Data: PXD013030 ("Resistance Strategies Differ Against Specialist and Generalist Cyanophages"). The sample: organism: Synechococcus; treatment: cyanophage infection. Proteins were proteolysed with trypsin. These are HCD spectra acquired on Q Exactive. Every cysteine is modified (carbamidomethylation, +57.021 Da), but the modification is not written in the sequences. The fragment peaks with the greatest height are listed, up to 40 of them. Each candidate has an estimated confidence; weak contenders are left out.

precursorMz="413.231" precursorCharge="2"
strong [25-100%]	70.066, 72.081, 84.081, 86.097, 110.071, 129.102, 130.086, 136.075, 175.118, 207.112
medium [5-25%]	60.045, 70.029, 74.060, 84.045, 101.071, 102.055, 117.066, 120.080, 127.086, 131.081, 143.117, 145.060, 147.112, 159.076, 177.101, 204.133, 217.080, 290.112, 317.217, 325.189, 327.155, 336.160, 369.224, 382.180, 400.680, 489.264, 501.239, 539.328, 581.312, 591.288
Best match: SAQGLPPR
Certainty: 95%
Modifications: none; Molecular formula: C35H60N12O11; Calculated monoisotopic mass: 824.4505 Da; Matched intensity: 21%; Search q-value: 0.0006; Neutral mass: 824.447 Da
Annotated peaks:
60.045	a1
70.066	immonium P
84.045	immonium Q-NH3
86.097	immonium L/I
101.071	immonium Q
131.081	a2
159.076	b2
175.118	y1
369.224	y3
539.328	y5